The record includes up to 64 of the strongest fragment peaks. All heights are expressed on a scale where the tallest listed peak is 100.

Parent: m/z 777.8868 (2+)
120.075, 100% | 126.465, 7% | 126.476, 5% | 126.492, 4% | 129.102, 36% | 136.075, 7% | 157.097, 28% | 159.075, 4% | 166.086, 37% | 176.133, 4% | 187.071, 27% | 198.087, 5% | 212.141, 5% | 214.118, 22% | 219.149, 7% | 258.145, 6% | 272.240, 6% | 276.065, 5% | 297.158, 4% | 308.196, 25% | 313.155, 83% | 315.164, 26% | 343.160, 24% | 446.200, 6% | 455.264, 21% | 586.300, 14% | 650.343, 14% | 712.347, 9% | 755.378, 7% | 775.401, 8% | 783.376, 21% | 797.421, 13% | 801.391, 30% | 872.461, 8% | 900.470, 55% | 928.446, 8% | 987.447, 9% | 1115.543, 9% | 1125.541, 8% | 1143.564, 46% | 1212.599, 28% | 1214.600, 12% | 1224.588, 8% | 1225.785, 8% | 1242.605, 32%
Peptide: GVGEPPLFMGSAVFF, probability 0.99
Modified residues: none; Formula: C75H107N15O19S; Monoisotopic mass: 1553.7588 Da; Error: +0.1 ppm; Share of listed intensity explained: 61%; Termini: one end was not made by the enzyme; Stretches of unproven order: G1-V2, P6-L7, G10-A12
Fragment ions: 166.086 is y1, 313.155 is y2, 1115.543 is y10, 1212.599 is y11, 157.097 is b2, 214.118 is b3, 343.160 is b4, 650.343 is b7, 797.421 is b8, 928.446 is b9, 1143.564 is b12, 1242.605 is b13, 1125.541 is b12-H2O, 1224.588 is b13-H2O, 129.102 is a2, 315.164 is a4, 159.075 is internal SA, 187.071 is internal GE, 258.145 is internal SAV, 308.196 is internal PPL, 455.264 is internal PPLF, 586.300 is internal PPLFM

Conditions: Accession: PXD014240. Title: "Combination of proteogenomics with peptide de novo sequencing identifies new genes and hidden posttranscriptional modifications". Derived from Sordaria macrospora. Conditions of this sample: strain: R19027 (wild type); genotype: wild type; genome: PRJNA391581; material: mycelium; time: 7 days; medium: BMM liquid medium; method: trypsin digestion, pH 8. Proteins were cut into peptides with trypsin.